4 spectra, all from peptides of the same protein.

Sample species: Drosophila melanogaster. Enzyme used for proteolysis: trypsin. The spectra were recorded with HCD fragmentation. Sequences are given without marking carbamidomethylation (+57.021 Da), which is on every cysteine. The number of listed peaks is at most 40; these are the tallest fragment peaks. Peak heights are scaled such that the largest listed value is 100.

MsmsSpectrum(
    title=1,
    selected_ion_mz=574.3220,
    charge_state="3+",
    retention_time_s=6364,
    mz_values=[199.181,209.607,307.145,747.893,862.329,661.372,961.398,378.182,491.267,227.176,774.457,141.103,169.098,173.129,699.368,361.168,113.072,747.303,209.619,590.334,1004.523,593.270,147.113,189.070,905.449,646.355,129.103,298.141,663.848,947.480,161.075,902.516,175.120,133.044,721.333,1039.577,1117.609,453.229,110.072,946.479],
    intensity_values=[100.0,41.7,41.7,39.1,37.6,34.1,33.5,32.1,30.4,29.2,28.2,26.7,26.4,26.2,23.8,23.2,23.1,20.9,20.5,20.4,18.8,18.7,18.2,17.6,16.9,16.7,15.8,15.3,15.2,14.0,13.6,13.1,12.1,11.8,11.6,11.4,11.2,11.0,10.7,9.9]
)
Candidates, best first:
* LLPAEASHQLAVLACK, 99%
Fragment matches:
  147.113 y(1)
  307.145 y(2)
  378.182 y(3)
  491.267 y(4)
  590.334 y(5)
  661.372 y(6)
  774.457 y(7)
  902.516 y(8)
  1039.577 y(9)
  663.848 y(12) 2+
  699.368 y(13) 2+
  747.893 y(14) 2+
  227.176 b(2)
  129.103 y(1)-H2O
  199.181 a(2)
  141.103 int. PA-CO
  169.098 int. PA
  298.141 int. PAE
  593.270 int. PAEASH
  110.072 imm(H)
  133.044 imm(C(cam))

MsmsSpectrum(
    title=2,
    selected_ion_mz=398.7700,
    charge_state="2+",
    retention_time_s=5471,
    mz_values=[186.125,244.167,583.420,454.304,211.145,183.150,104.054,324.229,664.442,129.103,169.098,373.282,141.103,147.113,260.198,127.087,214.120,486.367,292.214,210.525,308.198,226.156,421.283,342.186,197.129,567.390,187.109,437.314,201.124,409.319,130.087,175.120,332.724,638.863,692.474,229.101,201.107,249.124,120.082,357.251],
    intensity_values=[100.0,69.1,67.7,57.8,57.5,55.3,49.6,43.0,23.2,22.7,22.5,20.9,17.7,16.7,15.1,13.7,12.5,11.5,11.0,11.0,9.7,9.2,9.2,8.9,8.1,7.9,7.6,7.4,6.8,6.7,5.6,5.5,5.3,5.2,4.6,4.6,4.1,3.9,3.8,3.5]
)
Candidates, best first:
* NVPILLK, 98%
Fragment matches:
  147.113 y(1)
  260.198 y(2)
  373.282 y(3)
  486.367 y(4)
  583.420 y(5)
  292.214 y(5) 2+
  214.120 b(2)
  129.103 y(1)-H2O
  130.087 y(1)-NH3
  186.125 a(2)
  324.229 int. PIL
  437.314 int. PILL
Probably co-isolated: MPIPLPK (2+, m/z 398.25): b(2) 229.101, y(2) 244.167, b(3) 342.186, y(3) 357.251, y(4) 454.304, y(5) 567.390, y(6) 664.442

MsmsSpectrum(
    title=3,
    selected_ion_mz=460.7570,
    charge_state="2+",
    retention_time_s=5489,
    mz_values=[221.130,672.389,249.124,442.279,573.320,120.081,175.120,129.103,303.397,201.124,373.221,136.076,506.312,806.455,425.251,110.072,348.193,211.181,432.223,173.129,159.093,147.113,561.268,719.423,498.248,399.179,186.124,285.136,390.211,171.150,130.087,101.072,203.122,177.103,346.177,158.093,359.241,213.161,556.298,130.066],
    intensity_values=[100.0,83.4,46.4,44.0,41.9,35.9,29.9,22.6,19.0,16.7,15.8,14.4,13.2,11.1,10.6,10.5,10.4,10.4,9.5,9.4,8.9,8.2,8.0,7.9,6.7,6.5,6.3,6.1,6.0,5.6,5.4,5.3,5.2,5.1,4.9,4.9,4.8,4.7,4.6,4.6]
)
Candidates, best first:
* TFVMPAVR, 98%
Fragment matches:
  175.120 y(1)
  442.279 y(4)
  573.320 y(5)
  672.389 y(6)
  249.124 b(2)
  348.193 b(3)
  158.093 y(1)-NH3
  425.251 y(4)-NH3
  556.298 y(5)-NH3
  221.130 a(2)
  120.081 imm(F)
Probably co-isolated: FHNVPLLEGAER (3+, m/z 461.25): b(2) 285.136, b(3) 399.179, y(4) 432.223, b(4) 498.248, y(5) 561.268

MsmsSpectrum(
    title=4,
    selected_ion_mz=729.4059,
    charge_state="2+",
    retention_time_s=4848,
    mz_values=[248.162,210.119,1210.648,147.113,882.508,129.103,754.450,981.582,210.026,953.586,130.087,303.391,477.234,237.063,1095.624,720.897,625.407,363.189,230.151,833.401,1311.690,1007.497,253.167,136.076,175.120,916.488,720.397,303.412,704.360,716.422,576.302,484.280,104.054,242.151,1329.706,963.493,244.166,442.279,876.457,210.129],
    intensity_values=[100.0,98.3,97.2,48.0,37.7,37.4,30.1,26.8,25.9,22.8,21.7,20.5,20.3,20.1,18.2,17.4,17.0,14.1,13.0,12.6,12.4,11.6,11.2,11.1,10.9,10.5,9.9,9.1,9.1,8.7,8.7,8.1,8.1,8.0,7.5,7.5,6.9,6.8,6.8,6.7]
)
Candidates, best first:
* LRELLEQVNDTK, 99%
Fragment matches:
  147.113 y(1)
  248.162 y(2)
  363.189 y(3)
  477.234 y(4)
  576.302 y(5)
  704.360 y(6)
  833.401 y(7)
  625.407 b(5)
  754.450 b(6)
  882.508 b(7)
  981.582 b(8)
  1095.624 b(9)
  1210.648 b(10)
  1311.690 b(11)
  129.103 y(1)-H2O
  130.087 y(1)-NH3
  230.151 y(2)-H2O
  253.167 b(2)-NH3
  953.586 a(8)
  720.397 precursor-H2O 2+
  720.897 precursor-NH3 2+
  484.280 int. LLEQ

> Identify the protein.
Dihydroorotate dehydrogenase (quinone), mitochondrial (Dhod, P32748).

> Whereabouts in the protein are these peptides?
TFVMPAVR (48-55), LLPAEASHQLAVLACK (56-71), LRELLEQVNDTK (233-244), NVPILLK (252-258).

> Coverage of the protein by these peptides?
Covered: 43 of 405 residues = 11%.